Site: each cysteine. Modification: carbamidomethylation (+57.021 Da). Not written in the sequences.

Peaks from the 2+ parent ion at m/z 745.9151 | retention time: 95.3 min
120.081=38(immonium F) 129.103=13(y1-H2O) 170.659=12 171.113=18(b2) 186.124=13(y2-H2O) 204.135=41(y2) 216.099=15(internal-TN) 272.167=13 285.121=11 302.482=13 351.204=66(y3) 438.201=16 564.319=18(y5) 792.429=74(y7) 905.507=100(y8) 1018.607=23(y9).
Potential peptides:
1. LGTNSLLDINVFGK (confidence 99%)
PTMs: none | Formula: C67H111N17O21 | Error: +1.1 ppm | Share of listed intensity explained: 87% | Bonds covered: 7 of 13 | Precursor neutral mass: 1489.816 Da | Residues whose order the peaks leave open: L1-G2, T3-S5, D8-I9, N10-V11, G13-K14

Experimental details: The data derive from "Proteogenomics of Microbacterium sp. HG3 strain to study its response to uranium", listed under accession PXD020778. In terms of species, the sample is from Microbacterium sp. Sample details: strain: HG3. The proteins underwent trypsin digestion. These spectra were measured on Q Exactive HF.